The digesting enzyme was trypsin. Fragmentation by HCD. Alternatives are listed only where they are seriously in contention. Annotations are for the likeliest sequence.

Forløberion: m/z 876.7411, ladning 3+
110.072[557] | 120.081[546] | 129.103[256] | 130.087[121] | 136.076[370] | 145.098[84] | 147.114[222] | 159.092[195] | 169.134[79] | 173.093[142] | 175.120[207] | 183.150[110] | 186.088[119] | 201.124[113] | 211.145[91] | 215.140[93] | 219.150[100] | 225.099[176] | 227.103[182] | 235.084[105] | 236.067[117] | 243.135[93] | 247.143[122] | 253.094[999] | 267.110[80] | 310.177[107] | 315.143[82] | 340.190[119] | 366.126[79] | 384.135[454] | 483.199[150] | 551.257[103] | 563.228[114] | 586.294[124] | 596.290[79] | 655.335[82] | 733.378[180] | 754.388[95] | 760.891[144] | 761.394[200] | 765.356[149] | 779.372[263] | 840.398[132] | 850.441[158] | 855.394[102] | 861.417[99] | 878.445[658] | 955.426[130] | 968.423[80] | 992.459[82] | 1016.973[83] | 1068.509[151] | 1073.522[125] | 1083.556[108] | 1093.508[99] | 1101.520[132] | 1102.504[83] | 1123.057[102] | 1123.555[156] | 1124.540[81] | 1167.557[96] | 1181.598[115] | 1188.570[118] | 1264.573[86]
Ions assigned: 147.11: y1 +K, 310.18: y2 +Y, 855.39: y7, 992.46: y8 +H, 1093.51: y9 +T, 1016.97: y18^2, 1073.52: y19^2 +L, 1123.06: y20^2 +V, 1188.57: y21^2 +M, 253.09: b2 +DH, 384.14: b3 +M, 483.20: b4 +V, 596.29: b5 +L, 129.10: y1-H2O, 130.09: y1-NH3, 235.08: b2-H2O, 366.13: b3-H2O, 225.10: a2, 145.10: int TA-CO, 173.09: int TA, 201.12: int VT, 215.14: int IT, 219.15: int FV-CO, 243.14: int EL, 247.14: int FV, 110.07: imm H, 120.08: imm F, 136.08: imm Y, 1123.56: y20^2 isotope
Candidate peptides:
1. DHMVLLEFVTAAGITHGMDELYK with a calcium ion in place of two protons (+37.947 Da) (unlocalised) (0.40)